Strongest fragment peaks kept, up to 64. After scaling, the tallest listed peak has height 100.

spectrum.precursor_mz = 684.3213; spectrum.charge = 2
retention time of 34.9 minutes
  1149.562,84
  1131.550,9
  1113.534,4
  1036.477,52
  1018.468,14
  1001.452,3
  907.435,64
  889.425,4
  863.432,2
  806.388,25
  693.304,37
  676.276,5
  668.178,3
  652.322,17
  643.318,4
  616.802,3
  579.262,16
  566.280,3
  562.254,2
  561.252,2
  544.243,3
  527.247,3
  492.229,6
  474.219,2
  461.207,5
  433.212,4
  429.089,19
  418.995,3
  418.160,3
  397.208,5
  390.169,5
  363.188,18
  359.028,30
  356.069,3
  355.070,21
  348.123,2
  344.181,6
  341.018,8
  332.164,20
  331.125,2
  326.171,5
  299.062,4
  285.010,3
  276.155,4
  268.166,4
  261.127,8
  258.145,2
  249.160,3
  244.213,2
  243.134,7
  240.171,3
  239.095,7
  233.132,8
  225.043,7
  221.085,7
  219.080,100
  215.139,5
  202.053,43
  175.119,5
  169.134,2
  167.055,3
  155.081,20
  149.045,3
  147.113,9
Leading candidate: AM(ox)LETINSESEK
ID confidence: very high
Other candidates: -
Error: -0.4 ppm
Explained intensity: 74%
Bond coverage: 10 of 11
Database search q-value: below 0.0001
Protein match: F-BAR domain-containing protein (EHI_105210, C4M126)
Residues: 74-85
Protein's organism: Entamoeba histolytica
Neutral mass: 1366.628 Da
Residues the ladder does not order: A1-M2
Peaks accounted for: 219.080 [b(2)], 1149.562 [y(10)], 907.435 [y(8)], 1036.477 [y(9)], 693.304 [y(6)], 806.388 [y(7)], 155.081 [b(2)-CH4SO], 332.164 [b(3)], 363.188 [y(3)], 652.322 [precursor-CH4SO^2+], 579.262 [y(5)], 1018.468 [y(9)-H2O], 1131.550 [y(10)-H2O], 147.113 [y(1)], 233.132 [internal M(ox)L-CO], 261.127 [internal M(ox)L], 243.134 [internal LE], 492.229 [y(4)], 344.181 [internal LET], 461.207 [b(4)], 326.171 [internal LET-H2O], 397.208 [b(4)-CH4SO], 215.139 [internal TI], 676.276 [y(6)-NH3], 390.169 [internal M(ox)LE], 889.425 [y(8)-H2O], 268.166 [b(3)-CH4SO], 276.155 [y(2)], 433.212 [a(4)], 544.243 [b(5)-H2O], 418.160 [internal NSES], 566.280 [y(10)-H2O^2+], 258.145 [y(2)-H2O], 562.254 [b(5)], 474.219 [y(4)-H2O], 331.125 [internal NSE], 561.252 [y(5)-H2O]

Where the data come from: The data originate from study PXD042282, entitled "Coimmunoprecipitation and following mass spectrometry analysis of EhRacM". This one is from Entamoeba histolytica HM-1:IMSS. Experimental condition: strain: HM-1:IMSS; material: trophozoites; genotype: HA-EhRacM overexpression; treatment: DSP crosslinking; medium: BIS medium; extract: anti-HA co-immunoprecipitation eluate. The peptides result from digestion with trypsin. Acquired on Orbitrap Fusion Lumos.